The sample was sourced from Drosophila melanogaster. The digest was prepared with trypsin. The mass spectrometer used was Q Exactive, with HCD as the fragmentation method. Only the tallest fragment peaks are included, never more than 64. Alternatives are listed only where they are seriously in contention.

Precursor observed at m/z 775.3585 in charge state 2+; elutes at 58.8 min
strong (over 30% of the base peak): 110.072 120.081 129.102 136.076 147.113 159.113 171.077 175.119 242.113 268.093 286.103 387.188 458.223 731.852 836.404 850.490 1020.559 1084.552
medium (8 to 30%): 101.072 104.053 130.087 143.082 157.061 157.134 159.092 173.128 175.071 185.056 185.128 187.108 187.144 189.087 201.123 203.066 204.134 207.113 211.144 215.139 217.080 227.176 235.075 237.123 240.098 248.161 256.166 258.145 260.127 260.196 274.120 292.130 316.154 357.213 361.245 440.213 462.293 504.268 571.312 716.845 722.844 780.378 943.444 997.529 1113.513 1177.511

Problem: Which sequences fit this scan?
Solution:
1. STAISM[Oxidation]YFEVEEK, 99%

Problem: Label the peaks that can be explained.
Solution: 147.113 is y1 | 504.268 is y4 | 780.378 is y6 | 943.444 is y7 | 1177.511 is y9 | 731.852 is y12^2+ | 189.087 is b2 | 260.127 is b3 | 129.102 is y1-18 | 130.087 is y1-17 | 258.145 is y2-18 | 387.188 is y3-18 | 1113.513 is y9-64 | 722.844 is y12-18^2+ | 171.077 is b2-18 | 242.113 is b3-18 | 104.053 is imm(M) | 120.081 is imm(F) | 136.076 is imm(Y)

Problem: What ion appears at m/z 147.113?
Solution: It is y1 at m/z 147.113: the last residue (K), charge 1+.

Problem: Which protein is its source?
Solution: Eukaryotic translation elongation factor 2 (eEF2, P13060), residues 72 to 84.